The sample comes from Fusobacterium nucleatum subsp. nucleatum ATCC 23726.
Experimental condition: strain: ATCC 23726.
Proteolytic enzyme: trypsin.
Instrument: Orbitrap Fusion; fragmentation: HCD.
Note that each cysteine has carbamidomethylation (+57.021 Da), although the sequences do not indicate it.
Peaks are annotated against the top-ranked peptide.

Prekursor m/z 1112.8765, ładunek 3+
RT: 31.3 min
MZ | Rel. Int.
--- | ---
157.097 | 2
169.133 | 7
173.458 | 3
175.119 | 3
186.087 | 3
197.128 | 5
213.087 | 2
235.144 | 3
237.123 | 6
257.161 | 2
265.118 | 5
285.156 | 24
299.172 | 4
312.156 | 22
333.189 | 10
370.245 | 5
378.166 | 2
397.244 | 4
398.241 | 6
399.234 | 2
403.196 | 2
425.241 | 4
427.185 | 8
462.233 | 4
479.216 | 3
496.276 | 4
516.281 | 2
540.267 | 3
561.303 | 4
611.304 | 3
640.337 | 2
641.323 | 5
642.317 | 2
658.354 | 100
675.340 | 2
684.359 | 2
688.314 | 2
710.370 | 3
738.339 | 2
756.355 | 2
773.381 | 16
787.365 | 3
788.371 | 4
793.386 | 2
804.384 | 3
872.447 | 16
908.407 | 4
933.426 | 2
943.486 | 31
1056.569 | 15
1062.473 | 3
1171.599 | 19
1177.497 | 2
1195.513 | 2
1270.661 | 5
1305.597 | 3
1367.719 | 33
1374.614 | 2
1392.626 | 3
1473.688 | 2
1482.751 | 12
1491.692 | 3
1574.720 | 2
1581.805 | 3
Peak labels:
| m/z | ion |
|---|---|
| 175.119 | y1 |
| 333.189 | y3 |
| 462.233 | y4 |
| 658.354 | y6 |
| 773.381 | y7 |
| 872.447 | y8 |
| 943.486 | y9 |
| 1056.569 | y10 |
| 1171.599 | y11 |
| 1270.661 | y12 |
| 1367.719 | y13 |
| 684.359 | y13²⁺ |
| 1482.751 | y14 |
| 1581.805 | y15 |
| 157.097 | b2 |
| 285.156 | b3 |
| 398.241 | b4 |
| 561.303 | b5 |
| 675.340 | b6 |
| 804.384 | b7 |
| 933.426 | b8 |
| 1062.473 | b9 |
| 1305.597 | b11 |
| 1392.626 | b12 |
| 1491.692 | b13 |
| 640.337 | y6-H2O |
| 641.323 | y6-NH3 |
| 756.355 | y7-NH3 |
| 787.365 | b7-NH3 |
| 1374.614 | b12-H2O |
| 688.314 | b12-NH3²⁺ |
| 1473.688 | b13-H2O |
| 1574.720 | b14-H2O |
| 788.371 | b14-NH3²⁺ |
| 257.161 | a3 |
| 370.245 | a4 |
| 169.133 | internal PV-CO |
| 186.087 | internal GQ |
| 197.128 | internal PV |
| 213.087 | internal DP |
| 237.123 | internal TY-CO |
| 265.118 | internal TY |
| 299.172 | internal GQI |
| 312.156 | internal VDP |
| 378.166 | internal YVD |
| 425.241 | internal PVDI |
| 427.185 | internal DPVD |
| 479.216 | internal TYVD |
| 496.276 | internal PVDIA |
Ranking: {"VGQIYNEEEKDSVTYVDPVDIAVDPVEGTR": 0.99}
Modifications: none | Formula: C145H226N36O54 | Theoretical neutral mass: 3335.6045 Da | Mass error: +0.9 ppm | Protein: Fructose-1,6-bisphosphatase (glpX, D5RCD7) | Protein positions: 72-101 | Protein's organism: Fusobacterium nucleatum | Neutral mass: 3335.608 Da